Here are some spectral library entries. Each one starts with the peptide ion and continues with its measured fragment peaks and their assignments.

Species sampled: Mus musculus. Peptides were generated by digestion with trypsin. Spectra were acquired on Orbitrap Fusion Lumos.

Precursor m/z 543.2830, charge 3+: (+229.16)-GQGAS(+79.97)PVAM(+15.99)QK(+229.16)
(138.055 12)
(155.081 2)
(165.069 2)
(167.081 2)
(169.133 6)
(202.053 2)
(210.124 3)
(219.080 5)
(230.170 9) = cleaved tag
(238.155 2)
(244.157 2) = y2-NH3++
(271.660 2)
(276.671 2)
(287.192 2) = b1
(292.671 2)
(294.189 5) = y3-CH4SO++
(306.669 3)
(308.670 4)
(321.194 3)
(326.188 9) = y3++
(329.708 11) = y4-CH4SO++
(332.684 3)
(340.696 2)
(341.198 100)
(355.195 47)
(361.707 3) = y4++
(376.276 29) = y1
(387.255 2) = a2
(390.732 32)
(404.729 9)
(415.250 6) = b2
(436.784 2)
(438.308 4)
(440.248 6)
(459.768 2) = y6++
(472.272 12) = b3
(486.324 3) = y2-H2O
(487.308 15) = y2-NH3
(489.289 4)
(494.315 4)
(503.338 2)
(504.334 40) = y2
(514.319 2)
(515.314 5)
(560.347 2)
(570.345 2)
(587.372 18) = y3-CH4SO
(612.330 32) = b5-H3PO4
(630.341 4)
(641.382 2)
(651.370 12) = y3
(658.409 28) = y4-CH4SO
(681.388 3)
(709.383 11) = b6-H3PO4
(722.407 16) = y4
(757.478 4) = y5-CH4SO
(780.457 11)
(798.466 2)
(808.452 17) = b7-H3PO4
(821.476 2) = y5
(826.462 2)
(878.433 4) = a7
(879.489 8) = b8-H3PO4
(906.428 3) = b7
Confidence in the match: 99%